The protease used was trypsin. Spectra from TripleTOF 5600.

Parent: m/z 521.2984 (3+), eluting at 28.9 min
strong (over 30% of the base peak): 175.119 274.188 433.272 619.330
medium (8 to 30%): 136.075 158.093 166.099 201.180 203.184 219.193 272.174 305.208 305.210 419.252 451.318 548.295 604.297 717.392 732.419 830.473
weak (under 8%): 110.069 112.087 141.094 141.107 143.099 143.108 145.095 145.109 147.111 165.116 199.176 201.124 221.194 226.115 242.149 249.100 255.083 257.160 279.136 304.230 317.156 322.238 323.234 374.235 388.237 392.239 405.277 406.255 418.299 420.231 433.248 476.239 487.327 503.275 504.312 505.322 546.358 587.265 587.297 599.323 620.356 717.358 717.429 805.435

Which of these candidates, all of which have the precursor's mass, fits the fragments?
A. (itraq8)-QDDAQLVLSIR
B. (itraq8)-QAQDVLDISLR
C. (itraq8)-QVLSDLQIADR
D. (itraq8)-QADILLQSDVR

D, i.e. (itraq8)-QADILLQSDVR.

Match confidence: 0.99
Fragment ions: 112.087 Imm-R-NH3; 158.093 y1-NH3+; 175.119 y1+; 242.149 LQ internal; 257.160 y2-NH3+; 274.188 y2+; 305.210 whole tag; 405.277 a1+; 433.272 b1+; 476.239 y4+; 504.312 b2+; 604.297 y5+; 619.330 b3+; 717.392 y6+; 732.419 b4+; 830.473 y7+